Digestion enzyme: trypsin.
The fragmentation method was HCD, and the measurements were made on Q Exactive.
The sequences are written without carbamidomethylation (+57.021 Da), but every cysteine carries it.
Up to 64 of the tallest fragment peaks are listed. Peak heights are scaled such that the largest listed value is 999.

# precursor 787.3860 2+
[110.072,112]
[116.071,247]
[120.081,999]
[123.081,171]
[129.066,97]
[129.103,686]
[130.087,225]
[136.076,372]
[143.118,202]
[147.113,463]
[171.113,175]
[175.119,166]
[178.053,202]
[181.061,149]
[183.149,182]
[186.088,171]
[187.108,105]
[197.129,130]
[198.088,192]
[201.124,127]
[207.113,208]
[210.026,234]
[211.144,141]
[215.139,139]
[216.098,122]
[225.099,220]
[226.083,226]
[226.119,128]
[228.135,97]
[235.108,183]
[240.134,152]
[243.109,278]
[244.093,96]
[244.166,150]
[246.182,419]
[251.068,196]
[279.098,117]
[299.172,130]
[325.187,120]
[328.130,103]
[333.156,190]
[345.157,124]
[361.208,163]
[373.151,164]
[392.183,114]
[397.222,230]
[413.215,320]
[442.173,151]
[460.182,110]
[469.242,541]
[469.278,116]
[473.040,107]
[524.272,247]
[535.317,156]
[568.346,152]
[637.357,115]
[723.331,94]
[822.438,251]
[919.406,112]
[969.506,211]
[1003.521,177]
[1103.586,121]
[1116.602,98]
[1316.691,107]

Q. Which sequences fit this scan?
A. QNFSQFGQIYDVK
Conf.: high
Other possibilities: -

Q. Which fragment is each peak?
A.
147.113: y1 +K
246.182: y2 +V
361.208: y3 +D
524.272: y4 +Y
637.357: y5 +I
822.438: y7 +GQ
969.506: y8 +F
243.109: b2 +QN
129.103: y1-H2O
130.087: y1-NH3
225.099: b2-H2O
226.083: b2-NH3
373.151: b3-NH3
460.182: b4-NH3
919.406: b8-H2O
299.172: internal GQI
333.156: internal QFG
392.183: internal IYD
120.081: imm F
136.076: imm Y

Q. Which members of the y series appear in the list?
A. y1, y2, y3, y4, y5, y7 and y8.

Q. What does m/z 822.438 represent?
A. The peak at m/z 822.438 is y7: the last 7 residues (GQIYDVK), charge 1+.

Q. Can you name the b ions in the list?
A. b2.